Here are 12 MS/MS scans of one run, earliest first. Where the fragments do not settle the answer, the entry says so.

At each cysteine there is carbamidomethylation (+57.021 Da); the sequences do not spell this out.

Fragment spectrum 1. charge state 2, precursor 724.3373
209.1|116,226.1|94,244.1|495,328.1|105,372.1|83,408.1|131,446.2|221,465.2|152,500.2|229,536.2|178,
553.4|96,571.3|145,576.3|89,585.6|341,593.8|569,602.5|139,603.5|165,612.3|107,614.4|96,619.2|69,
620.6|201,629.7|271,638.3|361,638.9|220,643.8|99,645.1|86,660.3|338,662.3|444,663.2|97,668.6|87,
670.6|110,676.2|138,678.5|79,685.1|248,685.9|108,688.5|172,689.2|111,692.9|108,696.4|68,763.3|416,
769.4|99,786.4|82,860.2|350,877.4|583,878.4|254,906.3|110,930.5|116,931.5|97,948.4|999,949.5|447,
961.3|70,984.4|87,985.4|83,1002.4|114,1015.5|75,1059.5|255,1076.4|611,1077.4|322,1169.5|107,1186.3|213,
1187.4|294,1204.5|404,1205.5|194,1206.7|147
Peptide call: ATAQQANTSESDPK (confidence 0.99)
Molecular formula: C57H94N18O26
Precursor mass error: +1.0 ppm
Bonds covered: 8 of 13
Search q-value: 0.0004
Identified fragments: 226.1 -> b3-H2O or y2-H2O, 244.1 -> y2 or b3, 372.1 -> b4, 446.2 -> y4, 500.2 -> b5, 571.3 -> b6, 638.3 -> y12^2, 662.3 -> y6, 663.2 -> y6 isotope, 763.3 -> y7, 786.4 -> b8, 877.4 -> y8, 878.4 -> y8 isotope, 948.4 -> y9, 949.5 -> y9 isotope, 984.4 -> b10-H2O, 1002.4 -> b10, 1076.4 -> y10, 1077.4 -> y10 isotope, 1187.4 -> b12-NH3, 1204.5 -> y11, 1205.5 -> y11 isotope

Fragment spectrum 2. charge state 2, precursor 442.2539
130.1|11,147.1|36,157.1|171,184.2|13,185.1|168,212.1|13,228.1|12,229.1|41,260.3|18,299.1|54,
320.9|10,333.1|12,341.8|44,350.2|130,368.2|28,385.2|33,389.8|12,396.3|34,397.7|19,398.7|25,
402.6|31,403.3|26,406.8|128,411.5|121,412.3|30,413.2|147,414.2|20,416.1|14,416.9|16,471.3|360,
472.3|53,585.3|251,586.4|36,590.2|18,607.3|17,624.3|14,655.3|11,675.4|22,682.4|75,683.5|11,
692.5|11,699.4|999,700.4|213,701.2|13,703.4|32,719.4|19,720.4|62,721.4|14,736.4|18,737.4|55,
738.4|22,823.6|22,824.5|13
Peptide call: ALNNPNLK (confidence 0.99)
Molecular formula: C38H66N12O12
Precursor mass error: +1.1 ppm
Bonds covered: 5 of 7
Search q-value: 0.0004
Identified fragments: 147.1 -> y1, 157.1 -> a2, 185.1 -> b2, 299.1 -> b3, 350.2 -> y6^2, 385.2 -> a4, 396.3 -> b4-NH3, 406.8 -> y7^2, 413.2 -> b4, 414.2 -> b4 isotope, 471.3 -> y4, 472.3 -> y4 isotope, 585.3 -> y5, 586.4 -> y5 isotope, 682.4 -> y6-NH3, 683.5 -> y6-NH3 isotope, 699.4 -> y6, 700.4 -> y6 isotope, 720.4 -> b7-NH3, 721.4 -> b7-NH3 isotope, 737.4 -> b7, 738.4 -> b7 isotope

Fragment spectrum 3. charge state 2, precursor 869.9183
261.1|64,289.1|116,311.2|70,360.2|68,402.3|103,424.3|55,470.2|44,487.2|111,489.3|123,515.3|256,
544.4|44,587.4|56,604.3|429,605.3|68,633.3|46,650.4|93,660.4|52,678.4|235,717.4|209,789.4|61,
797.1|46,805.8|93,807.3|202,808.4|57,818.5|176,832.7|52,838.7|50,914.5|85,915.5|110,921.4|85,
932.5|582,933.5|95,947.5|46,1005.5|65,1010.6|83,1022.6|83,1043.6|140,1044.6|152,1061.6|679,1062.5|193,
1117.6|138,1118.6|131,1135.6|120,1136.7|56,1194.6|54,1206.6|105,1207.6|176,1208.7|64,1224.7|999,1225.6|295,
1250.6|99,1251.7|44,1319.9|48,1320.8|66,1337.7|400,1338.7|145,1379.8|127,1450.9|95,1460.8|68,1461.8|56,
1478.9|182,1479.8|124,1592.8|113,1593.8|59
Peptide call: GACILYENTIDEVNK (confidence 0.99)
Molecular formula: C74H119N19O27S
Precursor mass error: -1.3 ppm
Bonds covered: 13 of 14
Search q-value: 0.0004
Identified fragments: 289.1 -> b3, 360.2 -> y3, 402.3 -> b4, 487.2 -> a5, 489.3 -> y4, 515.3 -> b5, 587.4 -> y5-NH3, 604.3 -> y5, 605.3 -> y5 isotope, 650.4 -> a6, 660.4 -> b6-H2O, 678.4 -> b6, 717.4 -> y6, 789.4 -> b7-H2O, 805.8 -> y13^2, 818.5 -> y7, 914.5 -> y8-H2O, 915.5 -> y8-NH3, 921.4 -> b8, 932.5 -> y8, 933.5 -> y8 isotope, 1005.5 -> b9-NH3, 1022.6 -> b9, 1043.6 -> y9-H2O, 1044.6 -> y9-NH3, 1061.6 -> y9, 1062.5 -> y9 isotope, 1117.6 -> b10-H2O, 1135.6 -> b10, 1136.7 -> b10 isotope, 1206.6 -> y10-H2O, 1207.6 -> y10-NH3, 1208.7 -> y10-NH3 isotope, 1224.7 -> y10, 1225.6 -> y10 isotope, 1250.6 -> b11, 1251.7 -> b11 isotope, 1320.8 -> y11-NH3, 1337.7 -> y11, 1338.7 -> y11 isotope, 1379.8 -> b12, 1450.9 -> y12, 1460.8 -> b13-H2O, 1478.9 -> b13, 1479.8 -> b13 isotope, 1592.8 -> b14

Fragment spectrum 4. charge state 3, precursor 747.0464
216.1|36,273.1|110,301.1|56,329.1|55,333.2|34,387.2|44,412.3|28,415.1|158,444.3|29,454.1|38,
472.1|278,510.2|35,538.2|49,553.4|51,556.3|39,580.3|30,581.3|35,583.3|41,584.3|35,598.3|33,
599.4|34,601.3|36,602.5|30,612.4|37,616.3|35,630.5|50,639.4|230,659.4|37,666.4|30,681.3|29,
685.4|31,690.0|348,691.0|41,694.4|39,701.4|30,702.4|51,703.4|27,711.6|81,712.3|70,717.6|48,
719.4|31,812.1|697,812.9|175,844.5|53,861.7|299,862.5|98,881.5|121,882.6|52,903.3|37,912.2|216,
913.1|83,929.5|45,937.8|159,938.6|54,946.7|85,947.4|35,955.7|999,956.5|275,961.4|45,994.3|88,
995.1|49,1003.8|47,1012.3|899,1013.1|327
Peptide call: SQISTVMITGDNFHTGFAIAK picked at isotope +1 (confidence 0.90)
Molecular formula: C99H156N26O31S
Bonds covered: 9 of 20
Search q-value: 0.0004
Identified fragments: 216.1 -> b2, 329.1 -> b3, 553.4 -> y10^2, 598.3 -> b6-H2O, 616.3 -> b6, 639.4 -> y12^2, 690.0 -> y13^2, 812.1 -> y15^2, 844.5 -> y8, 861.7 -> y16^2, 912.2 -> y17^2, 955.7 -> y18^2, 961.4 -> b9, 1012.3 -> y19^2

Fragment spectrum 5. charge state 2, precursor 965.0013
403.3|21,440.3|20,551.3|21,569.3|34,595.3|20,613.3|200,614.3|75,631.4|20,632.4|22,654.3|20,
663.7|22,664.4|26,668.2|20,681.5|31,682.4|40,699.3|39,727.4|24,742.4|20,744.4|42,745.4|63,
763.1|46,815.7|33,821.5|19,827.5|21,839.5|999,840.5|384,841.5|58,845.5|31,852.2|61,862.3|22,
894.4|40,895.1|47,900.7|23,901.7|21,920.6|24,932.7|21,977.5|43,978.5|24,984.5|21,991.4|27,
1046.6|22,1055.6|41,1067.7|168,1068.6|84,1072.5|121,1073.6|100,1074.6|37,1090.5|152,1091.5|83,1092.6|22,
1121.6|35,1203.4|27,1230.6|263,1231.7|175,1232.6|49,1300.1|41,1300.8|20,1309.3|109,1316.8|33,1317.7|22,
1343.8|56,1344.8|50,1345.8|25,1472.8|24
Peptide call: VATANEIYDIPEPLLDR (confidence 0.99)
Molecular formula: C86H137N21O29
Precursor mass error: -0.5 ppm
Bonds covered: 9 of 16
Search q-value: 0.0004
Identified fragments: 403.3 -> y3, 440.3 -> b5-NH3, 569.3 -> b6-NH3, 595.3 -> y5-H2O, 613.3 -> y5, 614.3 -> y5 isotope, 681.5 -> b7-H2O, 682.4 -> b7-NH3, 699.3 -> b7, 742.4 -> y6, 821.5 -> y7-H2O, 839.5 -> y7, 840.5 -> y7 isotope, 845.5 -> b8-NH3, 977.5 -> b9, 978.5 -> b9 isotope, 1067.7 -> y9, 1068.6 -> y9 isotope, 1072.5 -> b10-H2O, 1073.6 -> b10-H2O isotope, 1090.5 -> b10, 1091.5 -> b10 isotope, 1230.6 -> y10, 1231.7 -> y10 isotope, 1316.8 -> b12, 1317.7 -> b12 isotope, 1343.8 -> y11, 1344.8 -> y11 isotope, 1472.8 -> y12

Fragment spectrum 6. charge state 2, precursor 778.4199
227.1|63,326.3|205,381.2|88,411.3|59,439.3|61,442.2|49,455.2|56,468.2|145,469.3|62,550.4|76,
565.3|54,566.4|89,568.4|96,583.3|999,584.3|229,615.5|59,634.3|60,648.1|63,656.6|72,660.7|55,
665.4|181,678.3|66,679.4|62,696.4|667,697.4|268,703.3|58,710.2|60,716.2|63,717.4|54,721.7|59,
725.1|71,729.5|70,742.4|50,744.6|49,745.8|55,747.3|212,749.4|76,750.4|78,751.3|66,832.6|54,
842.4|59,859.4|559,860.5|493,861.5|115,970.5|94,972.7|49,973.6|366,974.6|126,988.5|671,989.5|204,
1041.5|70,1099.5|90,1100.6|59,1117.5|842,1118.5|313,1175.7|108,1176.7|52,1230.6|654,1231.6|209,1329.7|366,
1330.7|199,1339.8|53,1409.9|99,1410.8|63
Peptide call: LLVIEEYLN[Deamidated]SYAK (confidence 0.98)
Molecular formula: C73H114N14O23
Precursor mass error: +4.6 ppm
Bonds covered: 9 of 12
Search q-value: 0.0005
Identified fragments: 227.1 -> b2, 326.3 -> b3, 381.2 -> y3, 411.3 -> a4, 439.3 -> b4, 468.2 -> y4, 469.3 -> y4 isotope, 550.4 -> b5-H2O, 565.3 -> y5-H2O, 568.4 -> b5, 583.3 -> y5, 584.3 -> y5 isotope, 665.4 -> y11^2, 678.3 -> y6-H2O, 696.4 -> y6, 697.4 -> b6, 832.6 -> a7, 859.4 -> y7, 970.5 -> y8-H2O, 973.6 -> b8, 974.6 -> b8 isotope, 988.5 -> y8, 989.5 -> y8 isotope, 1099.5 -> y9-H2O, 1100.6 -> y9-H2O isotope, 1117.5 -> y9, 1118.5 -> y9 isotope, 1175.7 -> b10, 1176.7 -> b10 isotope, 1230.6 -> y10, 1231.6 -> y10 isotope, 1329.7 -> y11, 1330.7 -> y11 isotope

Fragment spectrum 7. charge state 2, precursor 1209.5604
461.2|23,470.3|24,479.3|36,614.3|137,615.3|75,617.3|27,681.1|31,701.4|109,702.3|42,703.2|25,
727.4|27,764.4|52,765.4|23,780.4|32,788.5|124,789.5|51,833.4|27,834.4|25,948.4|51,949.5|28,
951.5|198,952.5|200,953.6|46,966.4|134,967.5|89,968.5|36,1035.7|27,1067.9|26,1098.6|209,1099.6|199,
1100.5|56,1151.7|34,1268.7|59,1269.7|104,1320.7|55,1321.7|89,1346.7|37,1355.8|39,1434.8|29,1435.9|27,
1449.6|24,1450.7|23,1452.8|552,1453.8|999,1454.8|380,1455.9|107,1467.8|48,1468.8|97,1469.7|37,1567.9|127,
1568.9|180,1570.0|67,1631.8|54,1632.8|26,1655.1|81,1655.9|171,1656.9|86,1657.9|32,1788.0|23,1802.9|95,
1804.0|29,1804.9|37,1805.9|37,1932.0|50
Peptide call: WVSDEFSDPSGLFYSSPEQLK (confidence 0.99)
Molecular formula: C111H156N24O37
Precursor mass error: -0.0 ppm
Bonds covered: 11 of 20
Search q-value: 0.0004
Identified fragments: 470.3 -> b4-H2O, 614.3 -> y5, 617.3 -> b5, 701.4 -> y6, 702.3 -> y6 isotope, 764.4 -> b6, 765.4 -> b6 isotope, 788.5 -> y7, 789.5 -> y7 isotope, 833.4 -> b7-H2O, 948.4 -> b8-H2O, 949.5 -> b8-H2O isotope, 951.5 -> y8, 966.4 -> b8, 967.5 -> b8 isotope, 1098.6 -> y9, 1268.7 -> y11, 1320.7 -> b12, 1355.8 -> y12, 1434.8 -> y13-H2O, 1449.6 -> b13-H2O, 1450.7 -> b13-H2O isotope, 1452.8 -> y13, 1467.8 -> b13, 1567.9 -> y14, 1655.1 -> y15, 1804.9 -> b16, 1805.9 -> b16 isotope

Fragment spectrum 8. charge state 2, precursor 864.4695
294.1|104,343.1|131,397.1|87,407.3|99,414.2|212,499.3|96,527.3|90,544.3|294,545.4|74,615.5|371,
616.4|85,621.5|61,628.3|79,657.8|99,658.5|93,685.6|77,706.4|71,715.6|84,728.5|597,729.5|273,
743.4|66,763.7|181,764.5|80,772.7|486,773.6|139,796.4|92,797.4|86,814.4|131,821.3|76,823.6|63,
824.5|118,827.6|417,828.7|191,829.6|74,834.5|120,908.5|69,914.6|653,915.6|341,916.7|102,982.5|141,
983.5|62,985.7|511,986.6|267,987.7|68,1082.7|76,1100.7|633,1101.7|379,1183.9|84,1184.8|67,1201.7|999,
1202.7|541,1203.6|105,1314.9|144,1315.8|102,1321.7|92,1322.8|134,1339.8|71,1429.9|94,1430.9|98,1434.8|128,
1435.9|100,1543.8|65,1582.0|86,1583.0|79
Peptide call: AINDLTDASVLAHLFK (confidence 0.99)
Molecular formula: C78H126N20O24
Precursor mass error: -0.5 ppm
Bonds covered: 14 of 15
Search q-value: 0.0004
Identified fragments: 397.1 -> b4-NH3, 407.3 -> y3, 414.2 -> b4, 499.3 -> a5, 527.3 -> b5, 544.3 -> y4, 545.4 -> y4 isotope, 615.5 -> y5, 616.4 -> y5 isotope, 628.3 -> b6, 706.4 -> y13-H2O^2, 715.6 -> y13^2, 728.5 -> y6, 729.5 -> y6 isotope, 743.4 -> b7, 763.7 -> y14-H2O^2, 772.7 -> y14^2, 796.4 -> b8-H2O, 814.4 -> b8, 827.6 -> y7, 828.7 -> y7 isotope, 914.6 -> y8, 915.6 -> y8 isotope, 982.5 -> b10-H2O, 985.7 -> y9, 986.6 -> y9 isotope, 1082.7 -> y10-H2O, 1100.7 -> y10, 1101.7 -> y10 isotope, 1201.7 -> y11, 1202.7 -> y11 isotope, 1314.9 -> y12, 1315.8 -> y12 isotope, 1321.7 -> b13, 1429.9 -> y13, 1430.9 -> y13 isotope, 1434.8 -> b14, 1435.9 -> b14 isotope, 1543.8 -> y14, 1582.0 -> b15, 1583.0 -> b15 isotope

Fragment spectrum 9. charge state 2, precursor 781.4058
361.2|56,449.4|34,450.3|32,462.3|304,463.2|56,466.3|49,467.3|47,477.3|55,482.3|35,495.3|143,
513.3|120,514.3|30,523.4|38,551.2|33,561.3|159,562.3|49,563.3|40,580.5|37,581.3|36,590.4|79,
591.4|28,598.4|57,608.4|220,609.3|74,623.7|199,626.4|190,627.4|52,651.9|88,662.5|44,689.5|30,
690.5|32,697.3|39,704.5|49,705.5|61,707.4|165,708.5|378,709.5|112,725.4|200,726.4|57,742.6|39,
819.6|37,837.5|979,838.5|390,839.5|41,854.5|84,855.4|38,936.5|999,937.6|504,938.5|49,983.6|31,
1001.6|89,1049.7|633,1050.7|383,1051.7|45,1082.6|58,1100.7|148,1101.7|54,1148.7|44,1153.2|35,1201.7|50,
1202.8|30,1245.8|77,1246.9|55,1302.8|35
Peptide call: SGN[Deamidated]GPVLVEFVTWR (confidence 0.98)
Molecular formula: C72H108N18O21
Precursor mass error: +2.2 ppm
Bonds covered: 10 of 13
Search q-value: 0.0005
Identified fragments: 361.2 -> y2, 462.3 -> y3, 463.2 -> y3 isotope, 495.3 -> b6-H2O, 513.3 -> b6, 514.3 -> b6 isotope, 561.3 -> y4, 562.3 -> y4 isotope, 598.4 -> a7, 608.4 -> b7-H2O, 623.7 -> y10^2, 626.4 -> b7, 627.4 -> b7 isotope, 651.9 -> y11^2, 690.5 -> y5-H2O, 707.4 -> b8-H2O, 708.5 -> y5, 725.4 -> b8, 726.4 -> b8 isotope, 819.6 -> y6-H2O, 837.5 -> y6, 838.5 -> y6 isotope, 854.5 -> b9, 855.4 -> b9 isotope, 936.5 -> y7, 937.6 -> y7 isotope, 983.6 -> b10-H2O, 1001.6 -> b10, 1049.7 -> y8, 1050.7 -> y8 isotope, 1082.6 -> b11-H2O, 1100.7 -> b11, 1101.7 -> b11 isotope, 1148.7 -> y9, 1201.7 -> b12, 1202.8 -> b12 isotope, 1245.8 -> y10, 1246.9 -> y10 isotope, 1302.8 -> y11

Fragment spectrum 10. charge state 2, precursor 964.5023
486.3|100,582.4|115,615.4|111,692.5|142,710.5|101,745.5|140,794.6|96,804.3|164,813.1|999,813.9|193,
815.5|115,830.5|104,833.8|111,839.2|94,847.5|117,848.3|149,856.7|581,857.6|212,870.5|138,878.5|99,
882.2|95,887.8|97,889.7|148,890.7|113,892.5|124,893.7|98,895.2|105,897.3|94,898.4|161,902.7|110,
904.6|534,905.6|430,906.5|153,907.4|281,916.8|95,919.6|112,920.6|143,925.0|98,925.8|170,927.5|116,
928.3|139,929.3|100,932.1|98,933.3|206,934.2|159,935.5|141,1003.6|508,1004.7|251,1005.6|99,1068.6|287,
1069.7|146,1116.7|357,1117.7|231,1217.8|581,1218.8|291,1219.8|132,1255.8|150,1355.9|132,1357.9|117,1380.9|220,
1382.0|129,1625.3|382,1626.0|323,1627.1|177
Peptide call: NTSPFYTLVCEEIILK picked at isotope +1 (confidence 0.99)
Molecular formula: C88H139N19O27S
Bonds covered: 8 of 15
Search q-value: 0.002
Identified fragments: 615.4 -> y5, 692.5 -> b6-H2O, 710.5 -> b6, 813.1 -> y13^2, 856.7 -> y14^2, 904.6 -> y7, 1003.6 -> y8, 1004.7 -> y8 isotope, 1116.7 -> y9, 1117.7 -> y9 isotope, 1217.8 -> y10, 1218.8 -> y10 isotope, 1380.9 -> y11, 1382.0 -> y11 isotope

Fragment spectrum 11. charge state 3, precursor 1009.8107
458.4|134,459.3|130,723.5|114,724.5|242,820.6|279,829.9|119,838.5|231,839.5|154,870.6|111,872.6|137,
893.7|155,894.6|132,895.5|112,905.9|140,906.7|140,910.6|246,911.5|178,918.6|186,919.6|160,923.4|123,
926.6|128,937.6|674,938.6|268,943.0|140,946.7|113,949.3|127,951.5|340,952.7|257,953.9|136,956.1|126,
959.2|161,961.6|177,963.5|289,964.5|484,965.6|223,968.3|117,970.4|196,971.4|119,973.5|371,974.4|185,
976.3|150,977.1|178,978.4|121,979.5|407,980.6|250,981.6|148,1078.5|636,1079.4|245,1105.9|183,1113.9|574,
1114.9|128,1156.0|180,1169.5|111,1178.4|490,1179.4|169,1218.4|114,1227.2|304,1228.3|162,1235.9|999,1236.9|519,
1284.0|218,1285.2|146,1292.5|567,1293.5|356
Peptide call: EDAQLDEATEN[Deamidated]ATIFDLDYSQIIFHK (confidence 0.80) or EDAQLDEATENATIFDLDYSQ[Deamidated]IIFHK (confidence 0.10)
Identified fragments for the leading candidate: 870.6 -> y14^2, 872.6 -> y7, 905.9 -> y15^2, 963.5 -> y16^2, 973.5 -> b9, 974.4 -> b9 isotope, 1078.5 -> b19^2 or y18^2, 1113.9 -> y19^2, 1178.4 -> y20^2, 1235.9 -> y21^2, 1292.5 -> y22^2

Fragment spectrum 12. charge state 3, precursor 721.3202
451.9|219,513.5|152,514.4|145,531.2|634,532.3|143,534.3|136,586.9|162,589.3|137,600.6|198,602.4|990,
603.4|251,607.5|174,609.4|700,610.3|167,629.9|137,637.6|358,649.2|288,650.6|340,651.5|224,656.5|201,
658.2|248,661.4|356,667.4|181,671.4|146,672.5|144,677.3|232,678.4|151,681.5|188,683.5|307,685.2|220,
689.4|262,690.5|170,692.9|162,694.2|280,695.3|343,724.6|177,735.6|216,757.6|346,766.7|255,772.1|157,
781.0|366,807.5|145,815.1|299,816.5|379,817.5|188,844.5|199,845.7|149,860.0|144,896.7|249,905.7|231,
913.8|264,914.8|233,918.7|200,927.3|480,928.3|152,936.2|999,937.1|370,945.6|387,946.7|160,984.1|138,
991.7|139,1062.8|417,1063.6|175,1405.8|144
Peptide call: YQNQDTNWETELASVLGR + a calcium ion in place of two protons (+37.947 Da) (site open) (confidence 0.40)
Identified fragments: 531.2 -> y5, 532.3 -> y5 isotope, 534.3 -> b4, 602.4 -> y6, 603.4 -> y6 isotope, 609.4 -> b9^2, 649.2 -> b5, 724.6 -> b11^2, 757.6 -> y13^2, 781.0 -> b12^2, 807.5 -> b13-H2O^2, 815.1 -> y14^2, 816.5 -> b13^2, 844.5 -> y8, 860.0 -> b14^2, 936.2 -> y16^2, 945.6 -> y9, 946.7 -> y9 isotope

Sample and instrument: The study covers Mesomycoplasma hyopneumoniae 232 and Mycoplasma feriruminatoris. Whole-proteome label-free shotgun comparison of a slow-growing mycoplasma (M. hyopneumoniae) and a fast-growing one (M. feriruminatoris) to study proteome features linked to growth rate. Cells of each species were grown in their own medium, lysed with urea or SDS buffer, with two biological replicates per condition and species. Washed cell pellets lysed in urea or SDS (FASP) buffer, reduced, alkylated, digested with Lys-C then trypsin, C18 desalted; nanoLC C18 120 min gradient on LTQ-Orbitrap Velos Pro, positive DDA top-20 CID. Sample conditions: strain: 232; material: cells; medium: Hayflick medium without glucose with 0.5% sodium pyruvate; time: 48 h growth. The protease used was trypsin. Spectra were acquired by CID fragmentation; the instrument was LTQ Orbitrap Velos. Fragment masses are of low resolution, good to about 0.5 m/z.